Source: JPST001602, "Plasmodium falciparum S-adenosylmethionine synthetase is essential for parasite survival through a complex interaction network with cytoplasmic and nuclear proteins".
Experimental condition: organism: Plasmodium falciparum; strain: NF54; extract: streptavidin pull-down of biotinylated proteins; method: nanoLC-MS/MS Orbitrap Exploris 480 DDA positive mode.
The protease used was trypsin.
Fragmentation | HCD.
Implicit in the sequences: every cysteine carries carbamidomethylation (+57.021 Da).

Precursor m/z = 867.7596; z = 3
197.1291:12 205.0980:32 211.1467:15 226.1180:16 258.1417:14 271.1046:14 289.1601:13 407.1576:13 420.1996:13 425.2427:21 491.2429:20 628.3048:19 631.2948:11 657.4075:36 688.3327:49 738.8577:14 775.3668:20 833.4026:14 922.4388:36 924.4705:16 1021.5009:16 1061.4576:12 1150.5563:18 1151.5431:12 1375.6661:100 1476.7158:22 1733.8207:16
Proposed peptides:
* GFVSNSYLSGLTPQEVFFHAMGGR: 0.99
Chemical formula: C118H173N31O34S; Mass error: +3.4 ppm; Matched intensity: 70%; Backbone bonds with an ion: 12 of 23; Neutral mass: 2600.257 Da
Annotated peaks:
205.10,b2
226.12,int(PQ)
289.16,y3
420.20,y4
491.24,y5
628.30,y6
631.29,y11-NH3++
688.33,y12++
738.86,y13++
775.37,y7
922.44,y8
1021.50,y9
1150.56,y10
1375.67,y12
1476.72,y13
1733.82,y16